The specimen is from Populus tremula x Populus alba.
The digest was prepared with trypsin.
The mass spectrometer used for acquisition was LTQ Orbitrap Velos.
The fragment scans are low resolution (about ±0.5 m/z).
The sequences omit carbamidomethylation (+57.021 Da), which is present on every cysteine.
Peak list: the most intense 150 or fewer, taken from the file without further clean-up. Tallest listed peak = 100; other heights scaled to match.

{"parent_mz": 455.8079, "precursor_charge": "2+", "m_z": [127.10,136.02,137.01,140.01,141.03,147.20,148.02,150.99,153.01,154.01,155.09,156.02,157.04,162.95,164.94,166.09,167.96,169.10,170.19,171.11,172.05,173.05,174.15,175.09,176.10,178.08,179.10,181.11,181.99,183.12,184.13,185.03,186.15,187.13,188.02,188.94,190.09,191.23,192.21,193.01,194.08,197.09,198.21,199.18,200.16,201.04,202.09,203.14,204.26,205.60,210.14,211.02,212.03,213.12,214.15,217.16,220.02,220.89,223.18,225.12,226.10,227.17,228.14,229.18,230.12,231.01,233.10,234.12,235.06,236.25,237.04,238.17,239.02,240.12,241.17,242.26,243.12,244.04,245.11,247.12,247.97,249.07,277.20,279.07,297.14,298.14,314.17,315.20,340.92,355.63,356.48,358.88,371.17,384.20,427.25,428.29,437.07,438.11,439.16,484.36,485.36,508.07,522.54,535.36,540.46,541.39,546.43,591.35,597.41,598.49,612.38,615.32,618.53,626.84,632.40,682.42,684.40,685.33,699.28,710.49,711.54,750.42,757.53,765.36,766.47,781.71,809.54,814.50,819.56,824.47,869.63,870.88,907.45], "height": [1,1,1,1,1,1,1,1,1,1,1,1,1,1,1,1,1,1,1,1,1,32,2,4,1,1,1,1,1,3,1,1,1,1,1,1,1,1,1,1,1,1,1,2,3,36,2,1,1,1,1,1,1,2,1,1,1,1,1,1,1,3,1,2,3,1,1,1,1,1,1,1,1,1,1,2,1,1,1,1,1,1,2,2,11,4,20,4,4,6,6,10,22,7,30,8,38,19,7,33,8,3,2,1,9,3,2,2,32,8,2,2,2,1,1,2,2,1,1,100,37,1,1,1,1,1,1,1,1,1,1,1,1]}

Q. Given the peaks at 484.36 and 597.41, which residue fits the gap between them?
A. The gap equals 113.05 and corresponds to leucine or isoleucine (L/I), which has a residue mass of 113.08.

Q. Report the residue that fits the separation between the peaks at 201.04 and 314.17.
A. The residue mass of leucine or isoleucine (L/I) is 113.08, which matches the gap of 113.13.

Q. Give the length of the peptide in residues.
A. 8 amino acid residues.

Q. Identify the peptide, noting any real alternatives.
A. TVLIIPVR, 99%

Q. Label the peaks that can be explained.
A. 710.49 y6, 711.54 y6 13C, 201.04 b2, 484.36 y4, 597.41 y5, 173.05 a2, 427.25 b4, 371.17 y3, 314.17 b3, 297.14 b3-17, 540.46 b5, 428.29 b4 13C, 485.36 y4 13C, 598.49 y5 13C, 355.63 y6^2+, 175.09 y1, 541.39 b5 13C, 183.12 b2-18